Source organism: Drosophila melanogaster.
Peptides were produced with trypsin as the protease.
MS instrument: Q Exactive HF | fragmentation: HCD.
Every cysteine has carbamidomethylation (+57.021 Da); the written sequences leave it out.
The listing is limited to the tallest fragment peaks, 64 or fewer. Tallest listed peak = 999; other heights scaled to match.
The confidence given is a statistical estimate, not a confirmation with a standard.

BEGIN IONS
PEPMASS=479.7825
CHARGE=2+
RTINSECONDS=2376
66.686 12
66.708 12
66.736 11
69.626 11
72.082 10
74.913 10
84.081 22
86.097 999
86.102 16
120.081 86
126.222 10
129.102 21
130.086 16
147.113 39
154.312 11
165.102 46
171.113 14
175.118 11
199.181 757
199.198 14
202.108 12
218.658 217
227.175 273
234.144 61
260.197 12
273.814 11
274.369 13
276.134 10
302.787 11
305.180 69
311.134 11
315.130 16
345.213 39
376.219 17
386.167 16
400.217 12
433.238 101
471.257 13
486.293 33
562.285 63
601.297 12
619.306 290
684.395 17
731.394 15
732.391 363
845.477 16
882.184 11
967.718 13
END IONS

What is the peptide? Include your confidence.
LLLGEGAASK (99%)

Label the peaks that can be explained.
147.11 [y1] | 234.14 [y2] | 305.18 [y3] | 376.22 [y4] | 433.24 [y5] | 562.29 [y6] | 619.31 [y7] | 732.39 [y8] | 845.48 [y9] | 227.18 [b2] | 129.10 [y1-H2O] | 130.09 [y1-NH3] | 601.30 [y7-H2O] | 199.18 [a2] | 171.11 [internal-LG] | 315.13 [internal-GEGA] | 84.08 [immonium K-NH3] | 86.10 [immonium L/I]

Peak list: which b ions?
b2.

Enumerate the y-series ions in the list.
y1, y2, y3, y4, y5, y6, y7, y8 and y9.

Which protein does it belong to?
Aquaporin (AQP, Q7KY01), residues 263 to 272.